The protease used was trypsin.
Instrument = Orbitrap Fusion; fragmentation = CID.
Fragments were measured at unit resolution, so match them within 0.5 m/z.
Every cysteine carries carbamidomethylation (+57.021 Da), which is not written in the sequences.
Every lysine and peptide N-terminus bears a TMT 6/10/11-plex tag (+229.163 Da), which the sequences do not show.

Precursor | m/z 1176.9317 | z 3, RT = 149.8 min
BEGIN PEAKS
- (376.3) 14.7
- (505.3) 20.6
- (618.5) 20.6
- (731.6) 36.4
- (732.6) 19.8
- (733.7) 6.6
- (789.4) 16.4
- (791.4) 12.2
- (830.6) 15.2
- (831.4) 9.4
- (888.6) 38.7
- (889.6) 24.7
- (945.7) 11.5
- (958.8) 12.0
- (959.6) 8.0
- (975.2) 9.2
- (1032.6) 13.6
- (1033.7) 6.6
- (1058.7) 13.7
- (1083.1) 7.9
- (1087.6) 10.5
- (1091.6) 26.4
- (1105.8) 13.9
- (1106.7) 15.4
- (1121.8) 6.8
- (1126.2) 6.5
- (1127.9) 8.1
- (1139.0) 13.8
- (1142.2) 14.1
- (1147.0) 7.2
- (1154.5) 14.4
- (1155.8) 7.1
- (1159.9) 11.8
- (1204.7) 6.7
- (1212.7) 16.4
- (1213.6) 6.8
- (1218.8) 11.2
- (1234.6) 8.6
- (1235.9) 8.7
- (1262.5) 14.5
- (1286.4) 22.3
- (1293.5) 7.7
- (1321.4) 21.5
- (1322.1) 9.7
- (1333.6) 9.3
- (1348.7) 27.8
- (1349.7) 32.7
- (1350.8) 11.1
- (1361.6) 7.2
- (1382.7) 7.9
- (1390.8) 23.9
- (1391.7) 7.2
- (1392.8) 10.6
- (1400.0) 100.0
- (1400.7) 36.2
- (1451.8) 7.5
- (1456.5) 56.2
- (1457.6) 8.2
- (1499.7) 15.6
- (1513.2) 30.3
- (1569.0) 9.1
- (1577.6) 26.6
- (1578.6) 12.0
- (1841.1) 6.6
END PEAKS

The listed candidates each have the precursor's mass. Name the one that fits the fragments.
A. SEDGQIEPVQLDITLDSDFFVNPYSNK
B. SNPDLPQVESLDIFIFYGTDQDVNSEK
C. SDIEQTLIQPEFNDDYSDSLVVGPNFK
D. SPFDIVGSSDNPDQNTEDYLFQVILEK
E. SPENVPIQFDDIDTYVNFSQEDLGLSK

Pick D, SPFDIVGSSDNPDQNTEDYLFQVILEK. b and y ion matches: 4 for A, 3 for B, 4 for C, 16 for D and 2 for E.

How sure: 99%
Ions assigned: 376.3 y1, 505.3 y2, 618.5 y3, 731.6 y4, 732.6 y4 13C, 789.4 b5, 830.6 y5, 831.4 y5 13C, 888.6 b6, 889.6 b6 13C, 945.7 b7, 958.8 y6, 959.6 y6 13C, 1032.6 b8, 1105.8 y7, 1147.0 b19-H2O^2+, 1155.8 b19^2+, 1212.7 b20^2+, 1218.8 y8, 1234.6 b10, 1286.4 b21^2+, 1321.4 y21^2+, 1348.7 b11, 1349.7 b22^2+, 1361.6 y22-H2O^2+, 1390.8 b23-H2O^2+, 1400.0 b23^2+, 1456.5 b24^2+, 1513.2 b25^2+, 1577.6 b26^2+, 1841.1 y13